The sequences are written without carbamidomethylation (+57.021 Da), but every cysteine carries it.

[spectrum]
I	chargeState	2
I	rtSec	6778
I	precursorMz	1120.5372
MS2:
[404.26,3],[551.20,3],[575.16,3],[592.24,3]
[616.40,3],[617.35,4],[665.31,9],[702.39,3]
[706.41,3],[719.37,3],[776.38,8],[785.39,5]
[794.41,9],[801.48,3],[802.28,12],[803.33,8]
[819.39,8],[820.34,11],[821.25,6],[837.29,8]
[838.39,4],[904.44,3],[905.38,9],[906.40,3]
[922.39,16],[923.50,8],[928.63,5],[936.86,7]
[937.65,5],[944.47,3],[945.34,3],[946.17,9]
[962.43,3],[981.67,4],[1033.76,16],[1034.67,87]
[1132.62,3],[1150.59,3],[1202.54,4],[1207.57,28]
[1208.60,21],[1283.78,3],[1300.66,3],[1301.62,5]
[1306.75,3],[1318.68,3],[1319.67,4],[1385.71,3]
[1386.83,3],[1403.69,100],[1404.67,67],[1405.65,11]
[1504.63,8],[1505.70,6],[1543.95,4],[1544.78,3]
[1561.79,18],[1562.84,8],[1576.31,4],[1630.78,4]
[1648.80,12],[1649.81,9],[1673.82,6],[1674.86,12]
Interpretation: WYNQSGTPVVSVQENFDAAK (high)
Chemical formula: C100H146N26O33
Calculated mass: 2239.0546 Da
Share of listed intensity explained: 66%
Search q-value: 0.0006
Taxon: Bdellovibrio bacteriovorus
Residues whose order the peaks leave open: W1-Y2, N3-Q4, S11-V12, D17-K20
Peak labels: {"404.26": "y4", "551.20": "y5", "575.16": "b4-NH3", "592.24": "b4", "665.31": "y6", "702.39": "y13++", "719.37": "b6-NH3", "776.38": "y7-H2O", "794.41": "y7", "819.39": "b7-H2O", "820.34": "b7-NH3", "821.25": "b7-NH3 13C", "837.29": "b7", "838.39": "b7 13C", "904.44": "y8-H2O", "905.38": "y8-NH3", "922.39": "y8", "923.50": "y8 13C", "946.17": "y18++", "1132.62": "b10", "1202.54": "b11-NH3", "1207.57": "y11", "1208.60": "y11 13C", "1300.66": "b12-H2O", "1301.62": "b12-NH3", "1306.75": "y12", "1318.68": "b12", "1385.71": "y13-H2O", "1386.83": "y13-H2O 13C", "1403.69": "y13", "1404.67": "y13 13C", "1504.63": "y14", "1505.70": "y14 13C", "1561.79": "y15", "1562.84": "y15 13C", "1630.78": "y16-H2O", "1648.80": "y16", "1649.81": "y16 13C"}

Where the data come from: Experimental condition: organism: Bdellovibrio bacteriovorus; material: cells; extract: sucrose gradient top fraction (soluble cytosolic proteins); method: LTQ Orbitrap Velos, CID, 120 min stepped gradient. The protein sample was treated with trypsin for digestion. Acquired with CID fragmentation. Fragments were measured at unit resolution, so match them within 0.5 m/z.